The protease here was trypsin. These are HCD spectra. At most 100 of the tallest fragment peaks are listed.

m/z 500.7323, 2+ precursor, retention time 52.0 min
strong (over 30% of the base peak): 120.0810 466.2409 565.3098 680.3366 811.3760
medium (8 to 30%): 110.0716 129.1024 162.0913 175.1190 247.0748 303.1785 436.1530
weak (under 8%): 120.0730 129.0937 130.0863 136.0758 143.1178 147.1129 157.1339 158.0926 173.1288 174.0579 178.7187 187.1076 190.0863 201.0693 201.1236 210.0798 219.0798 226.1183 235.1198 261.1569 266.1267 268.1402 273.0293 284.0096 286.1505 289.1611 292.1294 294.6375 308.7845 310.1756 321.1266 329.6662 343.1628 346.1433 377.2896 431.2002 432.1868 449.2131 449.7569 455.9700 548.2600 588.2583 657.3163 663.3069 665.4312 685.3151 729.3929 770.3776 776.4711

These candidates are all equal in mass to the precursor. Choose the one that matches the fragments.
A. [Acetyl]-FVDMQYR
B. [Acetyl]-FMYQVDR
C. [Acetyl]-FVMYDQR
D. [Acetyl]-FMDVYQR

[Acetyl]-FMDVYQR, candidate D. Matched ions (b and y): 4 for A, 5 for B, 4 for C and 9 for D.

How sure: 0.99
Annotation: imm. F 120.0810, imm. Y 136.0758, y1-NH3 158.0926, a1 162.0913, y1 175.1190, b1 190.0863, MD-CO internal 219.0798, MD internal 247.0748, y2-NH3 286.1505, YQ internal 292.1294, y2 303.1785, b2 321.1266, MDV internal 346.1433, b3 436.1530, y3-NH3 449.2131, y3 466.2409, y4 565.3098, y5-NH3 663.3069, y5 680.3366, y6 811.3760